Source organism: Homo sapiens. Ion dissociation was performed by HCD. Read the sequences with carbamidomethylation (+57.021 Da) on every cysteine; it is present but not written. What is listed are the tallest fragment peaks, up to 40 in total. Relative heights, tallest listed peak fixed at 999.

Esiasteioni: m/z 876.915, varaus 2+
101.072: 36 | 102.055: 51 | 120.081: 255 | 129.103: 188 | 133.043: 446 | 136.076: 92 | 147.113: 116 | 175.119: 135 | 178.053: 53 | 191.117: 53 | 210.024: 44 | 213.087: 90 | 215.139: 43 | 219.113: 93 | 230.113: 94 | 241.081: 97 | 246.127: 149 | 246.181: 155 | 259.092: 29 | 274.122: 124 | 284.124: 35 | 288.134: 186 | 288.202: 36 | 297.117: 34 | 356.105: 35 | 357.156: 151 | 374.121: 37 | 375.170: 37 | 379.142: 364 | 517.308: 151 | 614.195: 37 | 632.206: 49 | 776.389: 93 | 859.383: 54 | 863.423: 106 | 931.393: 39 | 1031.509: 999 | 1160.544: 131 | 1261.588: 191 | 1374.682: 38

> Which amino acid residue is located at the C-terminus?
R, arginine.

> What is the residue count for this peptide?
Length: 17 residues.

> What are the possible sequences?
AFCLTEPASGSDAASIR (0.99)

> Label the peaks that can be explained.
175.12 -> y(1)+ | 288.20 -> y(2)+ | 517.31 -> y(5)+ | 776.39 -> y(8)+ | 863.42 -> y(9)+ | 1031.51 -> y(11)+ | 1160.54 -> y(12)+ | 1261.59 -> y(13)+ | 1374.68 -> y(14)+ | 219.11 -> b(2)+ | 379.14 -> b(3)+ | 191.12 -> a(2)+ | 215.14 -> internal-LT | 230.11 -> internal-AAS | 246.13 -> internal-CL-CO | 274.12 -> internal-CL | 357.16 -> internal-CLT-H2O | 375.17 -> internal-CLT | 102.06 -> E immonium | 120.08 -> F immonium | 133.04 -> C(cam) immonium

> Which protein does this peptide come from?
Complex I assembly factor ACAD9, mitochondrial (ACAD9, Q9H845), residues 177 to 193.

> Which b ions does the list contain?
b2 and b3.

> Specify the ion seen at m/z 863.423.
The annotation at m/z 863.423 is y(9)+, which stands for the last 9 residues (SGSDAASIR), charge 1+.